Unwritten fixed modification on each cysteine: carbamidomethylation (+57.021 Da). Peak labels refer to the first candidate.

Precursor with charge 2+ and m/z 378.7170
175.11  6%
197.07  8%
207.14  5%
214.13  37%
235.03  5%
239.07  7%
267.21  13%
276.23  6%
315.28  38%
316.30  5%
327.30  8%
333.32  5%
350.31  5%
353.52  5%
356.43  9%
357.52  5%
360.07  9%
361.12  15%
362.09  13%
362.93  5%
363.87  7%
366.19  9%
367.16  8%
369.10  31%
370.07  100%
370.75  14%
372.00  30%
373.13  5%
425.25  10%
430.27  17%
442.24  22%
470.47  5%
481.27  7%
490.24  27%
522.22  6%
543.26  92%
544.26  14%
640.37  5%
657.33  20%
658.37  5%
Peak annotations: 315.28: y3 +PAK; 430.27: y4 +D; 543.26: y5 +L; 657.33: y6 +N; 214.13: b2 +VN; 327.30: b3 +L; 442.24: b4 +D; 640.37: y6-NH3; 197.07: b2-NH3; 425.25: b4-NH3; 522.22: b5-NH3; 370.07: precursor-H2O++; 544.26: y5 M+1; 658.37: y6 M+1
Top hit: VNLDPAK, 98%
PTMs: none
Molecular formula: C33H57N9O11
Precursor mass error: +2.2 ppm
Observed mass: 755.419 Da

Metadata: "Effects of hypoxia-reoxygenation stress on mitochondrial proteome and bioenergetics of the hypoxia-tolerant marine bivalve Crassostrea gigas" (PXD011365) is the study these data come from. Organism of origin: Magallana gigas. Sample details: material: gill mitochondria; extract: phosphoprotein-enriched mitochondrial proteins. The peptides result from digestion with trypsin. Fragment m/z values are accurate only to about 0.5.